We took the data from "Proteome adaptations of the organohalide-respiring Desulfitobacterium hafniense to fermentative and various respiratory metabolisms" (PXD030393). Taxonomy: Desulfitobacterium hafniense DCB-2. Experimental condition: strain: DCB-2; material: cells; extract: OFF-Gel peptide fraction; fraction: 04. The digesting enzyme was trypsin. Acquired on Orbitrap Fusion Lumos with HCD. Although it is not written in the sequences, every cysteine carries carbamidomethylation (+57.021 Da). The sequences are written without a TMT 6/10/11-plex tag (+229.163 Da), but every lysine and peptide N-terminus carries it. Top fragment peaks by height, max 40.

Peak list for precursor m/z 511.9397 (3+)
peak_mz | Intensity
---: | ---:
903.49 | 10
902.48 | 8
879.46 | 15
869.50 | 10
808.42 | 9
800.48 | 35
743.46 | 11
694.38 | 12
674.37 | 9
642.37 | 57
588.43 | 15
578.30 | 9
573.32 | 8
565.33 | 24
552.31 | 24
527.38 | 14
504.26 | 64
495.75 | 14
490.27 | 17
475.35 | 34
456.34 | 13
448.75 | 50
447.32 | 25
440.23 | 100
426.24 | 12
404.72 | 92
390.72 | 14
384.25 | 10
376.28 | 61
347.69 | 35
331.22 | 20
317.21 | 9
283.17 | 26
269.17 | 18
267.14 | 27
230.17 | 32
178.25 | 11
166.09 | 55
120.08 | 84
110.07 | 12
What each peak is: 166.09 y1, 267.14 y2, 331.22 b1, 565.33 b3, 283.17 b3(2+), 694.38 b4, 347.69 b4(2+), 808.42 b5, 404.72 b5(2+), 879.46 b6, 440.23 b6(2+), 504.26 b7(2+), 495.75 b7-NH3(2+), 110.07 Imm-H, 120.08 Imm-F, 230.17 whole tag
Possible sequences: {"TPHENAQFLTF": "99%"}
Error: +9.5 ppm | Explained intensity: 56% | Bonds covered: 8 of 10 | Peptide ends: one end was not made by the enzyme